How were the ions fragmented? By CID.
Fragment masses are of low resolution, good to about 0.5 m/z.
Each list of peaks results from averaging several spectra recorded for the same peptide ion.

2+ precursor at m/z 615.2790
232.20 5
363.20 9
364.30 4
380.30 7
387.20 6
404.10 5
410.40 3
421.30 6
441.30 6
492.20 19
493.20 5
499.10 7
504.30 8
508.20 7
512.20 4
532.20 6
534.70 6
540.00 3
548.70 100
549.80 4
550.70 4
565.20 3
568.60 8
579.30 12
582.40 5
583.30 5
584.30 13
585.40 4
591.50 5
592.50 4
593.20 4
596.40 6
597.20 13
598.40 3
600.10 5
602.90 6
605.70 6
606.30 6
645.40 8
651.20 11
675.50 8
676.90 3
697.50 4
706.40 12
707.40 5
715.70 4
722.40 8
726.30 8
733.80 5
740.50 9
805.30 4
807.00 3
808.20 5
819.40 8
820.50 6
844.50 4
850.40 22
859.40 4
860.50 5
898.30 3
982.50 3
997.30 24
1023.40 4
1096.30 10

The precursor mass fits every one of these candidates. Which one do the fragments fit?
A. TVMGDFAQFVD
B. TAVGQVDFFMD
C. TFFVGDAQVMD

The answer is TVMGDFAQFVD, option A. Tally of matched b and y ions: 11 for A, 1 for B and 3 for C.

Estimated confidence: almost certain
Interpreted peaks:
363.20 y3-NH3
380.30 y3
504.30 b5
508.20 y4
579.30 y5
651.20 b6
722.40 b7
726.30 y6
850.40 b8
898.30 y8
997.30 b9
1096.30 b10